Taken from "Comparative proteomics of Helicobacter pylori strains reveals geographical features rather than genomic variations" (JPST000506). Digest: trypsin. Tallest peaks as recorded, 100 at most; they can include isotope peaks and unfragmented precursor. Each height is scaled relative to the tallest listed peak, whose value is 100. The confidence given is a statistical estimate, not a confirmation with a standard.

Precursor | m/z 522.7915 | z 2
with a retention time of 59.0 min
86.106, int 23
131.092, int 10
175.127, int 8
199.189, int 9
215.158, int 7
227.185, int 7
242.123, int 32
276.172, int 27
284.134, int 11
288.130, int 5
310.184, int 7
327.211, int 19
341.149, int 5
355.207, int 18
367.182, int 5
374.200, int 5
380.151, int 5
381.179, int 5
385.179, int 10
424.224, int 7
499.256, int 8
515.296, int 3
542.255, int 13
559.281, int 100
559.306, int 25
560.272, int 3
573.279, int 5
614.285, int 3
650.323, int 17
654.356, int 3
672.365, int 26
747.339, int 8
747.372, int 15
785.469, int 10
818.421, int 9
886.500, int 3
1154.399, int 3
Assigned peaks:
* 276.172 = y2
* 542.255 = y5-NH3
* 559.281 = y5
* 654.356 = y6-H2O
* 672.365 = y6
* 886.500 = y8
Proposed peptides:
  SATLIPGETR [90%]
Molecular formula: C44H77N13O16
Calculated monoisotopic mass: 1043.5611 Da
Mass error: +7.0 ppm
Intensity explained: 36%
Bonds covered: 4 of 9
Protein's organism: Helicobacter pylori